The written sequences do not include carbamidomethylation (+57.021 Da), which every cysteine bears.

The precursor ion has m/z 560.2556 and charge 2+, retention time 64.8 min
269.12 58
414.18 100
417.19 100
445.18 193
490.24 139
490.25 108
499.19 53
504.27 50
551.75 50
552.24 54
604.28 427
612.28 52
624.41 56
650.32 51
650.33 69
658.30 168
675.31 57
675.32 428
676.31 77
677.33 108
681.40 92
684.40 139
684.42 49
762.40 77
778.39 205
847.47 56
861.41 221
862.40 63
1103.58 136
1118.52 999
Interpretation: [Gln->pyro-Glu]-QFWANWER
How sure: confident, 99%
Modified residues: cyclisation to pyroglutamate on the N-terminus
Chemical formula: C54H66N14O13
Monoisotopic mass: 1118.4934 Da
Share of listed intensity explained: 39%
Bond coverage: 4 of 7
Stretches of unproven order: Q1-F2, W6-R8
Ions assigned:
490.24,y3
604.28,y4
675.32,y5
861.41,y6
445.18,b3
658.30,y5-NH3
499.19,b4-NH3
417.19,a3

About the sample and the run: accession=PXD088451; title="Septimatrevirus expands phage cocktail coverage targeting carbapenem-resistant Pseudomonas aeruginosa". Septimatrevirus and Pbunavirus phages were isolated and characterized for host range against carbapenem-resistant Pseudomonas aeruginosa, cytotoxicity and cocktail stability. Proteomics was used to characterize a purified phage preparation (virion proteins); a single run is deposited. Digestion was done with trypsin. Data were collected on timsTOF HT.